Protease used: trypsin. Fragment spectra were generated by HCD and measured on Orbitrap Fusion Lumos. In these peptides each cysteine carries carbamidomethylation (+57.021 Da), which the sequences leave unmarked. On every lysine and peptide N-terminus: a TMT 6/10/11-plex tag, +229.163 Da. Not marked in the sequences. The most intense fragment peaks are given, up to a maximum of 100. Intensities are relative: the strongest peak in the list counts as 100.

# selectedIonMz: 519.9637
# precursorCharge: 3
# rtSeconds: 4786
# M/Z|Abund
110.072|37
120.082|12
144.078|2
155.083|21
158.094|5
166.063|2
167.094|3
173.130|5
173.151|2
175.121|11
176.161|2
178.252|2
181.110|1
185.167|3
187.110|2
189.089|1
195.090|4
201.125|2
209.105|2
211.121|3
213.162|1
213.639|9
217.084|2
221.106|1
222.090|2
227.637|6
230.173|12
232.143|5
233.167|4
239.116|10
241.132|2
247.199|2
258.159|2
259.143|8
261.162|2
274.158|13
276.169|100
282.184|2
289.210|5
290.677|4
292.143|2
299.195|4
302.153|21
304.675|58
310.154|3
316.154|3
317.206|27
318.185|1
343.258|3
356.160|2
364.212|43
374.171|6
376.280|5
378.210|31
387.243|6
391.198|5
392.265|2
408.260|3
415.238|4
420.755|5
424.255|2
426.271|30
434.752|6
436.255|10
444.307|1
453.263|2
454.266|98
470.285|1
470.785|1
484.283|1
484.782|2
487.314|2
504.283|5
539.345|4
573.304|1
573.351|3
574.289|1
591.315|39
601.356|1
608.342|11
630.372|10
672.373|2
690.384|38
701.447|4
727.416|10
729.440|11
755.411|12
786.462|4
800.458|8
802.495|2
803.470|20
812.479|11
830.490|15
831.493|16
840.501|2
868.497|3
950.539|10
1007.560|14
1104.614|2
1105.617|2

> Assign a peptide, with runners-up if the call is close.
SHPGFLVSIDTR (firm, 99%)

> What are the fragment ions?
276.169 is y2, 454.266 is b2, 304.675 is b4(2+), 591.315 is y5, 690.384 is y6, 110.072 is immonium H, 378.210 is b5(2+), 426.271 is a2, 317.206 is b1, 155.083 is internal PG, 302.153 is internal PGF, 803.470 is y7, 1007.560 is y9, 120.082 is immonium F, 230.173 is intact tag, 755.411 is b5, 175.121 is y1, 608.342 is b4, 950.539 is y8, 436.255 is b2-H2O, 727.416 is a5, 259.143 is y2-NH3, 434.752 is b6(2+), 227.637 is b2(2+), 374.171 is y3-NH3, 158.094 is y1-NH3, 391.198 is y3, 504.283 is y4, 289.210 is a1, 173.130 is internal SI-CO, 415.238 is internal PGFL, 233.167 is internal FL-CO, 185.167 is internal LV-CO, 316.154 is internal SID, 868.497 is b6, 261.162 is internal FL, 217.084 is internal DT, 201.125 is internal SI, 187.110 is internal VS, 1105.617 is y10+i, 1104.614 is y10, 672.373 is y6-H2O, 840.501 is a6, 258.159 is y2-H2O, 292.143 is internal HPG, 573.304 is y5-H2O, 574.289 is y5-NH3, 318.185 is internal GFL, 213.162 is internal LV, 484.283 is b7(2+), 189.089 is internal DT-CO

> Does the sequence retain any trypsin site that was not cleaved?
No, none.

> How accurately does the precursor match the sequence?
Theory gives m/z 519.9577; the error is then +11.5 ppm.

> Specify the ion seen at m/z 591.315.
The peak at m/z 591.315 comes from y5, that is, the last 5 residues (SIDTR), charge 1+.